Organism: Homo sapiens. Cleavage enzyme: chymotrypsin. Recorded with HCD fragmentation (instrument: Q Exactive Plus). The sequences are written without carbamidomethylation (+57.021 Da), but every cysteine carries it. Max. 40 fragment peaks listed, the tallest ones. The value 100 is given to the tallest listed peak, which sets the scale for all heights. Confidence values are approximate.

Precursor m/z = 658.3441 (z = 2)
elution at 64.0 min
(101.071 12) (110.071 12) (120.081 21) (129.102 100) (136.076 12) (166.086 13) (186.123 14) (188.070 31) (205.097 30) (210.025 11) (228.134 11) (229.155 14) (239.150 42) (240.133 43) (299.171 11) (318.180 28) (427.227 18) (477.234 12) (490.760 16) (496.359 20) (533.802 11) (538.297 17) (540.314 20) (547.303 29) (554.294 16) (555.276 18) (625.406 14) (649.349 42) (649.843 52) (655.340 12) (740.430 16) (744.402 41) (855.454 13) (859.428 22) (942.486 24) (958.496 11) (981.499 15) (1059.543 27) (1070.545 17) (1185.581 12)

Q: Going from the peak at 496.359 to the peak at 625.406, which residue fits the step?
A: They sit 129.047 apart, and that matches glutamate (E) (residue mass 129.043).

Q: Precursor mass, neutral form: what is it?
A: That works out to 1314.674 Da: (m/z − 1.00728) × 2.

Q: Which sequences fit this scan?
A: RILIEDSDQNL - high, 98%

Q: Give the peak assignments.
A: 496.359 = b4+ | 625.406 = b5+ | 740.430 = b6+ | 942.486 = b8+ | 1070.545 = b9+ | 228.134 = y2-H2O+ | 101.071 = immonium Q

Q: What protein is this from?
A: AP-3 complex subunit delta-1 (AP3D1, O14617), residues 309 to 319.